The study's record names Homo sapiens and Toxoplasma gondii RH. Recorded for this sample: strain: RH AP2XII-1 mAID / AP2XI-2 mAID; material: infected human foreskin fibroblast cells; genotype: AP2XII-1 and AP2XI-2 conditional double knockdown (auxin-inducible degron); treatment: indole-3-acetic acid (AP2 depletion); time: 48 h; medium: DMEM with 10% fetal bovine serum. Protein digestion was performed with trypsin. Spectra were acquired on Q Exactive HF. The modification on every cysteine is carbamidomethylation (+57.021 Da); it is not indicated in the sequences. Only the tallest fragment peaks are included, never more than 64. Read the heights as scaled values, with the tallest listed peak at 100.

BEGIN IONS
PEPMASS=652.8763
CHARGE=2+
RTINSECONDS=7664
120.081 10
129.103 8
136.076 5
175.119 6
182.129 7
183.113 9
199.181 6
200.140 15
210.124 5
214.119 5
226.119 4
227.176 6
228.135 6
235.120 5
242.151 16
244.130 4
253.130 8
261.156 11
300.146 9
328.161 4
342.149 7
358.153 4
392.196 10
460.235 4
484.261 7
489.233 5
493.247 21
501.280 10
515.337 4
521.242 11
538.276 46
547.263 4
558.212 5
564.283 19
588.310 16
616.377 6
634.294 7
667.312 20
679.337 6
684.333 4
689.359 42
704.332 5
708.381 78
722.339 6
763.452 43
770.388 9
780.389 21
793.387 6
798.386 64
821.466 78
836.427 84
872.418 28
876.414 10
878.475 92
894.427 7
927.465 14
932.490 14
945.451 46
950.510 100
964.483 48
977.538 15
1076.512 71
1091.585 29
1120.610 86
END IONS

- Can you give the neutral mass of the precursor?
  Applying (m/z − 1.00728) × 2 yields 1303.738 Da.

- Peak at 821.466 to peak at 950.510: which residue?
  That is a gap of 129.044, so it matches glutamate (E) (residue mass 129.043).

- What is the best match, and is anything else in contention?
  ALGLELGLPHER
Est. probability: 90%

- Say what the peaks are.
  175.119 (y1), 538.276 (y4), 708.381 (y6), 821.466 (y7), 950.510 (y8), 1120.610 (y10), 242.151 (b3), 932.490 (y8-H2O)